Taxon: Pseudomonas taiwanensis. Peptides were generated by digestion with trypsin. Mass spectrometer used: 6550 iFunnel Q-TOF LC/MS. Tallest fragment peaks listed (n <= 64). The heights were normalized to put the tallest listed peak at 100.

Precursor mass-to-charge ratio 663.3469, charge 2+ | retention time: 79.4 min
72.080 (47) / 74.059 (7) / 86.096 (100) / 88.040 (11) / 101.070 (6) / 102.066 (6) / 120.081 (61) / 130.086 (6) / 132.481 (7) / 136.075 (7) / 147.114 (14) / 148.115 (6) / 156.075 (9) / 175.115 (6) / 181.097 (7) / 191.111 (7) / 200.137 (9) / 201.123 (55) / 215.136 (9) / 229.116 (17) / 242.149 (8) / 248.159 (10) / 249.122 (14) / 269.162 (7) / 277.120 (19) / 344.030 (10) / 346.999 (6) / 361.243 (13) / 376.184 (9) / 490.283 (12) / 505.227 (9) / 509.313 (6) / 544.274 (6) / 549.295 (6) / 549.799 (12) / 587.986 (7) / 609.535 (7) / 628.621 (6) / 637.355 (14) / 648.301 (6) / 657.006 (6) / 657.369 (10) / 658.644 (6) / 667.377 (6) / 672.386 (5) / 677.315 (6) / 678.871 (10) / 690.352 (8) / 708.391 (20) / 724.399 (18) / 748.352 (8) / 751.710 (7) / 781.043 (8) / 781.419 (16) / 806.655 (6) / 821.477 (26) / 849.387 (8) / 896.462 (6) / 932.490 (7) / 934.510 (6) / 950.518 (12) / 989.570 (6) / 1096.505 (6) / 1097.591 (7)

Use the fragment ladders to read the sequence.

Precursor neutral mass is 1324.679 Da (m/z 663.3469, charge state 2+).

y ions: C-terminus first, starting mass water plus a proton (19.018):
y1 147.114: +128.096 = K
y2 248.159: +101.045 = T
y3 361.243: +113.084 = L/I
y4 490.283: +129.040 = E
y5 637.355: +147.072 = F
y6 708.391: +71.036 = A
y7 821.477: +113.086 = L/I
y8 950.518: +129.041 = E
y9 1097.591: +147.073 = F
From the last y ion up to MH+: 228.10 = a mass that would fit D + L/I, or E + V, or M + P, or N + N

Take a proton (1.007) as the start and read the b series from the N-terminus:
b2 229.116: +228.109 = a mass that would fit D + L/I, or E + V, or M + P
b3 376.184: +147.068 = F
b4 505.227: +129.043 = E

Putting the steps together: [228.109]FELAFELTK. This is not a full sequence. Read L as L or I.

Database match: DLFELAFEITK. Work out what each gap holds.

228.109 Da is DL, whose residues add up to 228.111.
Total: 1324.691 Da calculated, 1324.679 Da from the precursor.

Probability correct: 99%
Fragment ions: 74.06 T immonium, 86.10 L/I immonium, 88.04 a1, 120.08 F immonium, 130.09 y1-NH3, 147.11 y1, 201.12 a2, 215.14 IT internal, 229.12 b2, 248.16 y2, 249.12 FE-CO internal, 277.12 FE internal, 361.24 y3, 376.18 b3, 490.28 y4, 505.23 b4, 549.30 y9++, 637.36 y5, 708.39 y6, 821.48 y7, 950.52 y8, 1097.59 y9